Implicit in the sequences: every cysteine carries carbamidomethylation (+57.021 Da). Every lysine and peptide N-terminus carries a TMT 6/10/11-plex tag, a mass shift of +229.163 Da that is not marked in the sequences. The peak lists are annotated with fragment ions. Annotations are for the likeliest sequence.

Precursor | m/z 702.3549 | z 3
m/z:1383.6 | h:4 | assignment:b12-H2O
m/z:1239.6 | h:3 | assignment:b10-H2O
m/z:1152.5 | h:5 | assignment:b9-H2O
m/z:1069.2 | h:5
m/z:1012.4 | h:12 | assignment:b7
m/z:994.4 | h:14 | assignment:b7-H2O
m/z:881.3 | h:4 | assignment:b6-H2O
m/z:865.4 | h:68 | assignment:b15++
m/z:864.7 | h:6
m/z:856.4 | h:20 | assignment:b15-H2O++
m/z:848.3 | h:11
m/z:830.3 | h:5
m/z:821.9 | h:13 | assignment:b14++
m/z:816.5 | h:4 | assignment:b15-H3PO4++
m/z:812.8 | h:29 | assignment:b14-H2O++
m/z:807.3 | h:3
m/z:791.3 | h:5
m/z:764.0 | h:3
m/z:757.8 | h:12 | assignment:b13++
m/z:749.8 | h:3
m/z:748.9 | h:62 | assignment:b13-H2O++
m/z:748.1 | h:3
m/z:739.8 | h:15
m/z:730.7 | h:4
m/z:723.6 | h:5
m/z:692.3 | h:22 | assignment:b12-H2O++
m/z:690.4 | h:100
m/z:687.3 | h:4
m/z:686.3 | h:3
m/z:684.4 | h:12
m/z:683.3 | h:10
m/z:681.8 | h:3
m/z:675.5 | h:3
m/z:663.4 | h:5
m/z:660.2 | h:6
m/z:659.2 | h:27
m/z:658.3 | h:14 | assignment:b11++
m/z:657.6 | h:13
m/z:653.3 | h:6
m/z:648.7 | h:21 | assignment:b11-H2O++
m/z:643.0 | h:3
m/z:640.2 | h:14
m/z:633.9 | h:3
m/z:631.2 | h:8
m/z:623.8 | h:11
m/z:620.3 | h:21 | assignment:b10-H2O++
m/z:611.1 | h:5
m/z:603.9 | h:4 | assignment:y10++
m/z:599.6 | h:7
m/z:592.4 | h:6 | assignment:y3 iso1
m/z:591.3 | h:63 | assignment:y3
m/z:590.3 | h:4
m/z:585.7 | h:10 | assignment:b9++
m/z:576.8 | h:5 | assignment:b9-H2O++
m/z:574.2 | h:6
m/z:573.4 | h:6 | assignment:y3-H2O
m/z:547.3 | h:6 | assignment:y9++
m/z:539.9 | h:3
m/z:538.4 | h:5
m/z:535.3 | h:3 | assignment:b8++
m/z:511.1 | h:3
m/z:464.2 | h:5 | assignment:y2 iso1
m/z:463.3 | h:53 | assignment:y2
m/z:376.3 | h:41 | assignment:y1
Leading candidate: AQS(+79.97)TDSLGTSGSLQSK
Estimated confidence: 0.65
Alternatives: AQST(+79.97)DSLGTSGSLQSK 0.25; AQSTDS(+79.97)LGTSGSLQSK 0.05
These differ only in where the modification sits.
Species: Homo sapiens
Precursor neutral mass: 2104.043 Da

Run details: Sample species: Homo sapiens. Sample conditions: strain: HEK293T; material: cells; extract: phosphopeptide enrichment (Fe-NTA); fraction: 5. Digestion was done with trypsin. Spectra from Orbitrap Fusion Lumos, fragmentation method CID. Fragment tolerance: 0.5 m/z.